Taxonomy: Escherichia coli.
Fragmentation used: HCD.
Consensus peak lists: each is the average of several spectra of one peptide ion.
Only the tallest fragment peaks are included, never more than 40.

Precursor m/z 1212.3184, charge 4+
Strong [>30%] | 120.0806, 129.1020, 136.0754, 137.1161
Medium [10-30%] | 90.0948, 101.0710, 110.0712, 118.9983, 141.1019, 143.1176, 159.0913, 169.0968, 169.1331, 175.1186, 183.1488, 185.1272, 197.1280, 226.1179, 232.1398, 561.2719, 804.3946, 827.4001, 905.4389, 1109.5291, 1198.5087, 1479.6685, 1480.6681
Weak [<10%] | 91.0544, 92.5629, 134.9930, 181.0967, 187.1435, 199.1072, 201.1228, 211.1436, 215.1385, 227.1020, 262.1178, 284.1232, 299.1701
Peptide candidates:
  GN(+0.98)GFATYRNTDFFGLVDGLNFAVQYQGKNGNPSGEGFTSGVTNNGR: tentative
  GNGFATYRN(+0.98)TDFFGLVDGLNFAVQYQGKNGNPSGEGFTSGVTNNGR: doubtful
Positional isomers that this scan does not fully resolve.
Ions assigned for the leading candidate: {"101.0710": "immonium Q", "120.0806": "immonium F", "136.0754": "immonium Y", "175.1186": "y1", "232.1398": "y2", "299.1701": "internal AVQ", "561.2719": "y5", "804.3946": "y8", "905.4389": "y9", "1109.5291": "y11", "1198.5087": "b11", "1479.6685": "y15", "1480.6681": "y15 13C"}